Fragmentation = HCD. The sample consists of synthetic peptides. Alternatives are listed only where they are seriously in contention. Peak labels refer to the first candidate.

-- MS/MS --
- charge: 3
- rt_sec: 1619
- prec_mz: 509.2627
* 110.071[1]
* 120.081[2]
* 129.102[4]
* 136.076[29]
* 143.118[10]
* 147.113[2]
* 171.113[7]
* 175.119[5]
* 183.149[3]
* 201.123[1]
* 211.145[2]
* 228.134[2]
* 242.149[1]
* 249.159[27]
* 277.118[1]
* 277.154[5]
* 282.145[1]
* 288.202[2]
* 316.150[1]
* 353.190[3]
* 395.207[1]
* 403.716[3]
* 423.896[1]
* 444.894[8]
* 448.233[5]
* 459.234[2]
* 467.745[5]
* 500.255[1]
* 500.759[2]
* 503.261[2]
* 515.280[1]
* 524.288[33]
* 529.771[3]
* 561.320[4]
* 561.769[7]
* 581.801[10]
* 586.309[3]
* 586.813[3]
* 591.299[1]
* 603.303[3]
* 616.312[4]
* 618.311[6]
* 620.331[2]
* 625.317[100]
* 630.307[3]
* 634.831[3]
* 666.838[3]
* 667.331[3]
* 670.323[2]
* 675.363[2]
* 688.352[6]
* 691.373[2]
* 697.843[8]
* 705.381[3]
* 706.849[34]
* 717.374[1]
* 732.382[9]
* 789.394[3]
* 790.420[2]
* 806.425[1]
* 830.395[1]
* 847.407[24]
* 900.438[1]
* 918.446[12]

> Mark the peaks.
- 136.08: immonium Y
- 175.12: y1
- 242.15: int. LQ
- 249.16: a2
- 277.15: b2
- 316.15: int. SDL
- 353.19: y6 2+
- 395.21: y3
- 403.72: y7 2+
- 459.23: y8-NH3 2+
- 467.75: y8 2+
- 503.26: parent-H2O 3+
- 515.28: y9-H2O 2+
- 524.29: y9 2+
- 581.80: y10 2+
- 591.30: y5-NH3
- 616.31: y11-H2O 2+
- 625.32: y11 2+
- 667.33: b12-H2O 2+
- 688.35: y6-NH3
- 697.84: y12-H2O 2+
- 705.38: y6
- 706.85: y12 2+
- 789.39: y7-NH3
- 806.43: y7
- 900.44: b8-H2O

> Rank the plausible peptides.
LYSDLQTPGRYGR (99%)

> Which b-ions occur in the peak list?
b2.

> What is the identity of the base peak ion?
For m/z 625.317, the assignment is y11 2+: the last 11 residues (SDLQTPGRYGR), charge 2+.

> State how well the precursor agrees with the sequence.
m/z calculated: 509.2634. Resulting error: -1.5 ppm.